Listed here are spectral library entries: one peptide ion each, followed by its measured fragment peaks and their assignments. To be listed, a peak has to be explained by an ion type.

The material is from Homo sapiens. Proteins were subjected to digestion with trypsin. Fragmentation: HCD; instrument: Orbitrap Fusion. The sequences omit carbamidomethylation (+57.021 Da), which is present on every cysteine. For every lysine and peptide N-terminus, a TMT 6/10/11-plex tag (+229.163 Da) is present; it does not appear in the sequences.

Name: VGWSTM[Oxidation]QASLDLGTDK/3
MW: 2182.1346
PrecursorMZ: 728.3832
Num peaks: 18
159.091 22 imm(W)
230.170 100 cleaved tag
329.237 20 b1
376.274 77 y1
386.255 15 b2
491.304 24 y2
544.346 14 a3
572.340 33 b3
592.350 21 y3
631.359 27 y4-H2O
649.369 70 y4
659.366 33 b4
742.411 26 b5-H2O
744.433 13 y5-H2O
760.418 41 b5
762.455 22 y5
877.473 26 y6
907.453 20 b6
Chance of being right: 99%

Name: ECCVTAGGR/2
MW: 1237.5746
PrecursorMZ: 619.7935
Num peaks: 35
133.043 21 imm(C(cam))
158.092 57 y1-NH3
173.092 10 internal TA
175.118 80 y1
215.113 22 y2-NH3
230.169 100 cleaved tag
232.140 10 y2
272.135 42 y3-NH3
289.161 14 y3
321.067 18 internal CC
331.217 31 a1
343.177 17 y4-NH3
359.211 45 b1
360.197 25 y4
420.135 13 internal CCV
444.218 10 y5-NH3
461.246 31 y5
491.247 10 a2
519.240 30 b2
560.316 15 y6
610.790 12 prec-H2O²⁺
611.285 16 prec-NH3²⁺
651.278 33 a3
679.271 82 b3
720.346 20 y7
750.344 31 a4
778.342 54 b4
851.389 11 a5
861.378 21 b5-H2O
879.388 54 b5
880.376 80 y8
922.425 8 a6
932.417 11 b6-H2O
950.426 23 b6
1007.443 22 b7
Chance of being right: 99%